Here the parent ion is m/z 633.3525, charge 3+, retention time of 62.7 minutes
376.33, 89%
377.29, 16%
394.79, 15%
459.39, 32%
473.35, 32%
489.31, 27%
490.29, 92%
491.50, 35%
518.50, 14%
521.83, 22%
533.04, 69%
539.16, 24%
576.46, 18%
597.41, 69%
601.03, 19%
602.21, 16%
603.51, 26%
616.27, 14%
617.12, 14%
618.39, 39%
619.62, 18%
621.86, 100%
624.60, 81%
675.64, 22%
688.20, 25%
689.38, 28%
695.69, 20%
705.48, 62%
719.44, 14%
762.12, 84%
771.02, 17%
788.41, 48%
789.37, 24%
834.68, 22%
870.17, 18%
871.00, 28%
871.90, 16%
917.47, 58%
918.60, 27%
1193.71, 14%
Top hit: [TMT6plex]-AQFLVEFESQNK[TMT6plex] - firm
Modified residues: a TMT 6/10/11-plex tag on the N-terminus and a TMT 6/10/11-plex tag on K12; Formula: C81[13C]8H138N18[15N]2O25; Calculated monoisotopic mass: 1897.0351 Da; Backbone bonds with an ion: 9 of 11; Protein's organism: Homo sapiens; Precursor neutral mass: 1897.036 Da
Peak assignments: y(1) at 376.33; y(1) iso1 at 377.29; b(5)^2 at 394.79; b(6)^2 at 459.39; y(2) at 490.29; b(7)^2 at 533.04; b(3) at 576.46; b(8)^2 at 597.41; y(3) at 618.39; b(4) at 689.38; y(4) at 705.48; b(11)^2 at 762.12; b(5) at 788.41; b(5) iso1 at 789.37; y(5) at 834.68; b(6) at 917.47; b(6) iso1 at 918.60; b(8) at 1193.71

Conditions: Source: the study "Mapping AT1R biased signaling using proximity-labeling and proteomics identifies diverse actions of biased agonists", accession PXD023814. The sample was obtained from Homo sapiens. Enzyme used for proteolysis: trypsin. For these spectra the fragmentation method was CID. Fragment masses are of low resolution, good to about 0.5 m/z.